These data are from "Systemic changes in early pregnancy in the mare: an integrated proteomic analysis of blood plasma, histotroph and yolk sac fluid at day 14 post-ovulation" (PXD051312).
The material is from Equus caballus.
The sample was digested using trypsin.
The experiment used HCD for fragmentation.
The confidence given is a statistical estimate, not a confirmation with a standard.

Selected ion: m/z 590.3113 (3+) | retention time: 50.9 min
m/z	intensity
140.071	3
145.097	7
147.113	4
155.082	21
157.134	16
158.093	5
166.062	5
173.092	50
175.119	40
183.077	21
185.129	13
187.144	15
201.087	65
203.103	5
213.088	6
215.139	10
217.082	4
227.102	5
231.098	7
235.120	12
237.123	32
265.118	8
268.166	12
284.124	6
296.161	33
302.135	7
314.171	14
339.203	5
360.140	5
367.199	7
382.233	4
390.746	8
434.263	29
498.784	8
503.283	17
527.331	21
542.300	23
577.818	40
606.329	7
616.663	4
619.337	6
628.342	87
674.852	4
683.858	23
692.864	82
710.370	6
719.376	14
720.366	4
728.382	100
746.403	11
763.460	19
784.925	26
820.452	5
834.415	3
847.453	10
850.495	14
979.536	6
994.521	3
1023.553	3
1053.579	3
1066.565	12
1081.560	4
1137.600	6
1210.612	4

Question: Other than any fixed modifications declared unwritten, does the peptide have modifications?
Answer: Nope.

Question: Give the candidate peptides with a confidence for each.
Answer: EALAETASESPRPALAR 99%

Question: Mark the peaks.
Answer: 728.382 is y14++ | 628.342 is y12++ | 692.864 is y13++ | 201.087 is b2 | 173.092 is a2 | 577.818 is y11++ | 175.119 is y1 | 296.161 is b3-H2O | 434.263 is y8++ | 784.925 is y15++ | 683.858 is y13-H2O++ | 542.300 is y10++ | 527.331 is y5 | 183.077 is b2-H2O | 763.460 is y7-NH3 | 157.134 is internal AL-CO | 314.171 is b3 | 850.495 is y8-NH3 | 719.376 is y14-H2O++ | 185.129 is internal AL | 1066.565 is y10-NH3 | 390.746 is y7++ | 498.784 is y9++ | 231.098 is internal ET | 302.135 is internal AET | 367.199 is b4-H2O | 619.337 is y12-H2O++ | 284.124 is internal AET-H2O | 1137.600 is y11-NH3 | 979.536 is y9-NH3 | 213.088 is internal ET-H2O | 158.093 is y1-NH3 | 203.103 is internal ET-CO | 217.082 is internal SE | 382.233 is y7-NH3++
Another precursor seems to contribute: VSFTGSVPTGTK/2 at m/z 590.81, with 147.113 is y1 | 503.283 is y5 | 746.403 is y8 | 847.453 is y9 | 994.521 is y10 | 1081.560 is y11